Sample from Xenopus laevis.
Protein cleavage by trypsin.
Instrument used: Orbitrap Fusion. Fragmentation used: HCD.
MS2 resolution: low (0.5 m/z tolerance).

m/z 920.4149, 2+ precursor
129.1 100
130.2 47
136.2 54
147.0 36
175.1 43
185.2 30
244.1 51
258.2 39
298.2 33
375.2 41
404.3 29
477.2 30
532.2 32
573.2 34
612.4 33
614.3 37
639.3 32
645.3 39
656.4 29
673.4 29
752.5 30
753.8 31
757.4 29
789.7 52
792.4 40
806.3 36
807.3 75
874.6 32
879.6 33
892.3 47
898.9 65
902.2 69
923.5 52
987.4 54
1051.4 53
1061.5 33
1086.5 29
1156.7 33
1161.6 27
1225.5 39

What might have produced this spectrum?
VSEMENVQMM(+15.99)LQQEK
Confidence in the match: 0.90
Lower-ranked matches: VSEMENVQM(+15.99)MLQQEK - 0.05
Same sequence; the site is what is uncertain.

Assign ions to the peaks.
y1-H2O = 129.1 | y8 = 1051.4 | y7 = 923.5 | y6 = 792.4 | y5 = 645.3 | y1 = 147.0 | b3-H2O = 298.2 | y4 = 532.2 | y3 = 404.3 | b6-NH3 = 673.4

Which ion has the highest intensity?
m/z 129.1 is y1-H2O: the last residue (K), charge 1+ after loss of water.

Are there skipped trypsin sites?
No missed sites.

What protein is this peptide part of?
Myosin-9 (myh9.L, O93522), residues 868 to 882 (shared; other genes: 2).

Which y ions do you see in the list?
y1, y3, y4, y5, y6, y7 and y8.